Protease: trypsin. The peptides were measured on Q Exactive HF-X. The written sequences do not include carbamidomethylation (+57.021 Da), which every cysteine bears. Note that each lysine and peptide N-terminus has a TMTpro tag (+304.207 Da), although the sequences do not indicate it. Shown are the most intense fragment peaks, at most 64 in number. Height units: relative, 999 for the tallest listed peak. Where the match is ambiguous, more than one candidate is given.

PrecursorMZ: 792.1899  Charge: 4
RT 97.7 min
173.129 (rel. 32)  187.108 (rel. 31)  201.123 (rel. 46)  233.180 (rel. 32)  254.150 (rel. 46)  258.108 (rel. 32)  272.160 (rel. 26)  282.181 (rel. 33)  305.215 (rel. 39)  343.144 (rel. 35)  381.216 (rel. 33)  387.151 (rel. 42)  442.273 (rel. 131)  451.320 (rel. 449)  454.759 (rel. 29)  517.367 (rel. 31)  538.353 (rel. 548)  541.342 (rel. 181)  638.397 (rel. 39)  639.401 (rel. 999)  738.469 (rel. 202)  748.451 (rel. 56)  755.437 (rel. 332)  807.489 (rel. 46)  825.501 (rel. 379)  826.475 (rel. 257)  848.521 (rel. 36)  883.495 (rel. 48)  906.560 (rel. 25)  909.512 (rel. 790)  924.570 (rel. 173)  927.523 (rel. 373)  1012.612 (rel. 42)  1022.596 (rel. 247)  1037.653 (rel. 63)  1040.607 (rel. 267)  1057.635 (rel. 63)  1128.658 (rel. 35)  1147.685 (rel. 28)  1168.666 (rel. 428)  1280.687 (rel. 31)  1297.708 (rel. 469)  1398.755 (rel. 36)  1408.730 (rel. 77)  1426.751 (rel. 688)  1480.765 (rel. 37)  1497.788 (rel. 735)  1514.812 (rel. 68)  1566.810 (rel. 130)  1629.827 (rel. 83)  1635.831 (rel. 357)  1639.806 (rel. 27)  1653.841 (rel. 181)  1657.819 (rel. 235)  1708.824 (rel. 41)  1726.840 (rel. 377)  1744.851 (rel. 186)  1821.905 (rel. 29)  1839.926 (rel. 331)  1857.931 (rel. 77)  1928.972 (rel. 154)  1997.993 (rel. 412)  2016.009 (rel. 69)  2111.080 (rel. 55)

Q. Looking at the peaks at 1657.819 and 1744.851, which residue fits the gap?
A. Observed difference: 87.032. Matching residue: serine (S). Residue mass: 87.032.

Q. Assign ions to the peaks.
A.
mz,ion
173.129,internal SL-CO
187.108,internal VS
201.123,internal SL
254.150,internal SLA-H2O
258.108,internal QE
272.160,internal SLA
305.215,cleaved tag
387.151,internal QEE
442.273,b1
451.320,y1
538.353,y2
541.342,b2
639.401,y3
738.469,y4
755.437,b4
807.489,y5-H2O
825.501,y5
826.475,b5
906.560,y6-H2O
909.512,b6-H2O
924.570,y6
927.523,b6
1012.612,a7
1022.596,b7-H2O
1037.653,y7
1040.607,b7
1168.666,b8
1280.687,b9-NH3
1297.708,b9
1398.755,a10
1408.730,b10-H2O
1426.751,b10
1480.765,b11-NH3
1497.788,b11
1629.827,a12
1639.806,b12-H2O
1657.819,b12
1726.840,b13-H2O
1744.851,b13
1839.926,b14-H2O
1857.931,b14
1928.972,b15
1997.993,b16-H2O
2016.009,b16
2111.080,b17-H2O

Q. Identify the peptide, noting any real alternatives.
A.
1. HVVDATLQEEACSLASLLVSVTSK - high, 99%